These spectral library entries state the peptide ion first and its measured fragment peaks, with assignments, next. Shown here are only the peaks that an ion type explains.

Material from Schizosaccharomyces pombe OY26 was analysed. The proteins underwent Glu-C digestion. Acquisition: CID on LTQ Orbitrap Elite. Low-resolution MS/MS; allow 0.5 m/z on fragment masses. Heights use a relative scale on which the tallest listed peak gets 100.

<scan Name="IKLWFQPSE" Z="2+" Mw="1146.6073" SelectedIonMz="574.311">
<mz_array>235.20 242.13 314.19 332.16 337.33 355.27 442.25 460.29 461.20 541.41 542.50 607.33 608.47 688.50 793.45 794.48 798.66 799.51 800.61 816.56 817.58 906.53 907.52 1000.67 1001.65</mz_array>
<intensity_array>21.62 17.30 8.08 100.00 4.32 5.24 25.27 23.13 4.79 30.20 9.13 13.67 5.46 61.28 16.15 3.52 3.20 14.40 7.58 91.99 39.89 40.31 22.64 13.44 4.18</intensity_array>
<label>"y(2)" "b(2)" "y(3)-H2O" "y(3)" "b(3)-H2O" "b(3)" "y(4)-H2O" "y(4)" "y(4) isotope" "b(4)" "b(4) isotope" "y(5)" "y(5) isotope" "b(5)" "y(6)" "y(6) isotope" "b(6)-H2O" "b(6)-NH3" "b(6)-NH3 isotope" "b(6)" "b(6) isotope" "y(7)" "y(7) isotope" "b(8)" "b(8) isotope"</label>
</scan>
Match confidence: very strong, 99%

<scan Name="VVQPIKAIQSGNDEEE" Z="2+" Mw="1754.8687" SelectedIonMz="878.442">
<mz_array>327.09 503.14 692.31 715.48 718.51 736.44 779.28 780.32 832.47 849.53 850.49 889.29 890.43 907.29 908.28 977.61 978.78 1020.52 1064.59 1065.66 1091.52 1219.58 1235.74 1350.73 1429.70 1430.69 1479.74 1480.84</mz_array>
<intensity_array>10.97 12.41 10.16 31.62 9.64 19.36 100.00 20.01 7.31 76.32 27.10 11.33 7.34 40.04 8.62 68.21 21.56 14.39 14.99 8.76 13.17 18.16 8.37 9.79 89.06 52.25 17.22 10.71</intensity_array>
<label>"b(3)" "y(4)-H2O" "y(6)" "y(13)^2+" "b(7)-H2O" "b(7)" "y(7)" "y(7) isotope" "b(8)-NH3" "b(8)" "b(8) isotope" "y(8)-H2O" "y(8)-H2O isotope" "y(8)" "y(8) isotope" "b(9)" "b(9) isotope" "y(9)" "b(10)" "b(10) isotope" "y(10)" "y(11)" "b(12)" "b(13)" "y(13)" "y(13) isotope" "b(14)" "b(14) isotope"</label>
</scan>
Match confidence: very strong, 99%

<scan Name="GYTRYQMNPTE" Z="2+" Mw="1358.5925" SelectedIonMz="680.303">
<mz_array>249.21 328.08 346.13 460.21 478.25 606.79 641.28 719.31 769.36 770.33 900.45 901.42 996.49 997.44 998.42 1014.47 1015.49</mz_array>
<intensity_array>4.78 13.87 45.02 13.71 5.78 25.42 7.37 1.91 18.36 5.29 35.69 9.20 2.94 17.72 4.22 100.00 39.26</intensity_array>
<label>"y(2)" "y(3)-H2O" "y(3)" "y(4) or b(4)-H2O" "b(4)" "b(10)^2+" "b(5)" "y(6)" "b(6)" "b(6) isotope" "b(7)" "b(7) isotope" "b(8)-H2O" "b(8)-NH3" "b(8)-NH3 isotope" "b(8)" "b(8) isotope"</label>
</scan>
Match confidence: very strong, 99%

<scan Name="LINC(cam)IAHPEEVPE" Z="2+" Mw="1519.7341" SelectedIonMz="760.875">
<mz_array>245.04 344.19 455.25 589.30 614.41 685.40 687.51 699.29 822.47 823.47 836.42 837.31 907.45 1177.61 1178.64 1276.76 1277.73</mz_array>
<intensity_array>27.69 2.36 2.41 2.22 1.09 1.56 5.37 3.53 6.08 1.73 3.14 1.21 3.34 6.92 2.72 100.00 40.77</intensity_array>
<label>"y(2)" "y(3)" "y(4)-H2O" "b(10)^2+" "b(5)" "b(6)" "b(12)^2+" "y(6)" "b(7)" "b(7) isotope" "y(7)" "y(7) isotope" "y(8)" "b(10)" "b(10) isotope" "b(11)" "b(11) isotope"</label>
</scan>
Match confidence: very strong, 99%

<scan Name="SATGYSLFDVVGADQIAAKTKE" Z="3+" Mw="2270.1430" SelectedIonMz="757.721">
<mz_array>462.22 505.18 566.60 576.43 615.90 647.37 662.46 723.27 848.62 853.38 896.90 977.95 1003.63 1006.45 1057.50 1122.64 1123.74 1131.63 1132.76</mz_array>
<intensity_array>4.32 2.14 6.97 2.13 2.61 4.09 3.02 18.54 2.90 28.27 100.00 8.49 2.22 8.13 36.47 2.54 1.63 4.00 2.95</intensity_array>
<label>"b(5)-H2O" "y(4)" "y(11)^2+" "y(5)" "y(12)^2+" "y(6)" "b(7)-H2O" "y(14)^2+" "b(17)^2+" "y(16)^2+" "y(17)^2+" "y(18)^2+" "y(9)" "y(19)^2+" "y(20)^2+" "b(11)-H2O" "b(11)-H2O isotope" "y(11)" "y(11) isotope"</label>
</scan>
Match confidence: very strong, 99%